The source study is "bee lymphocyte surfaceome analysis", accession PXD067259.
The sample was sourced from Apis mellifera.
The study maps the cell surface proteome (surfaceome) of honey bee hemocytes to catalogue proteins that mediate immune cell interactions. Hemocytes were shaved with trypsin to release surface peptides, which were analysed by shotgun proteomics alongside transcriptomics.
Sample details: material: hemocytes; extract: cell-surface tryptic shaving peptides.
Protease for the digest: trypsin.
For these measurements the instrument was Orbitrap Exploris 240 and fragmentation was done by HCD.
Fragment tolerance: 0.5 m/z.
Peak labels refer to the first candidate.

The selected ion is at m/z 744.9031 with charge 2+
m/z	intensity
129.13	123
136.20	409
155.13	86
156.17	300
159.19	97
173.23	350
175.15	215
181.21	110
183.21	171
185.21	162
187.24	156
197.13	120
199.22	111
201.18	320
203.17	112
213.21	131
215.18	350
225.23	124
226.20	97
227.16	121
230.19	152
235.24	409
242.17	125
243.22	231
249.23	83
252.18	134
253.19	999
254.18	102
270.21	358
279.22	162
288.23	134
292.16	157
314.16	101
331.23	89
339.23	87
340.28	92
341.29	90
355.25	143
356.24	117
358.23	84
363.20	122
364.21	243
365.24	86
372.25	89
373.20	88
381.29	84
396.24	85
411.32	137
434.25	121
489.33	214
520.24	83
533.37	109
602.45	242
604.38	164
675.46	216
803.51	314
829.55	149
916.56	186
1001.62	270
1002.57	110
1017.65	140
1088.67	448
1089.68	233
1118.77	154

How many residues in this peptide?
15 residues.

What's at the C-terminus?
R = arginine.

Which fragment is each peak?
y1 = 175.15; y3 = 331.23; y5 = 489.33; y6 = 602.45; y8 = 829.55; y10 = 1001.62; y11 = 1088.67; b2 = 201.18; b3 = 288.23; b2-H2O = 183.21; b3-H2O = 270.21; a2 = 173.23; y10 iso1 = 1002.57; y11 iso1 = 1089.68

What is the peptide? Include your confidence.
1. LSSLSGDNILGTGVR (confidence 99%)